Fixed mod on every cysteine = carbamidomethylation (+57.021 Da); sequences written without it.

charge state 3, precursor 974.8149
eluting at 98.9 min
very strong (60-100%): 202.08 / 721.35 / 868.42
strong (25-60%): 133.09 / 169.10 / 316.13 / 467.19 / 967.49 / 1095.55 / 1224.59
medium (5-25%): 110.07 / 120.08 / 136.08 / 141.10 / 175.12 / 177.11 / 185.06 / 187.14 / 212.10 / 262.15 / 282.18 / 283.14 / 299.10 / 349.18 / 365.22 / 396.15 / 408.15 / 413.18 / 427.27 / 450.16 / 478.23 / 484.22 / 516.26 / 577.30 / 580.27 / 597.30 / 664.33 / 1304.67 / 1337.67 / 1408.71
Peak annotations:
ion	m/z
y1	175.12
y2	262.15
y3	349.18
y4	478.23
y5	577.30
y6	664.33
y7	721.35
y8	868.42
y9	967.49
y10	1095.55
y11	1224.59
y12	1337.67
y13	1408.71
b2	202.08
b3	316.13
b4	413.18
b5	484.22
b6	597.30
b2-NH3	185.06
b3-NH3	299.10
b4-NH3	396.15
b5-NH3	467.19
b6-NH3	580.27
int. PA-CO	141.10
int. PA	169.10
int. NP	212.10
int. PAI	282.18
int. NPA	283.14
int. LK(gg)A	427.27
int. CLK(gg)	516.26
immonium F	120.08
Sequence: SNNPAITTAECLK(gg)ALEQVFGSVESSR
Match confidence: 99%
Error: +1.4 ppm
Bond coverage: 18 of 25
Source protein: Paraneoplastic antigen Ma1 (PNMA1, Q8ND90)
Position in protein: 219-244
Stretches of unproven order: S1-N2, T7-K13

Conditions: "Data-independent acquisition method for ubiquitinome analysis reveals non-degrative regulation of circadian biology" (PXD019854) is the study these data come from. Taxonomy: Homo sapiens. The sample: strain: U2OS; material: cells; treatment: MG132 (proteasome inhibitor); dose: 10 µM; time: 4 h; medium: DMEM with 10% fetal bovine serum; extract: diGly (K-ε-GG) antibody enrichment; fraction: pool P2. The proteins had been digested by trypsin. Measured on Q Exactive (HCD).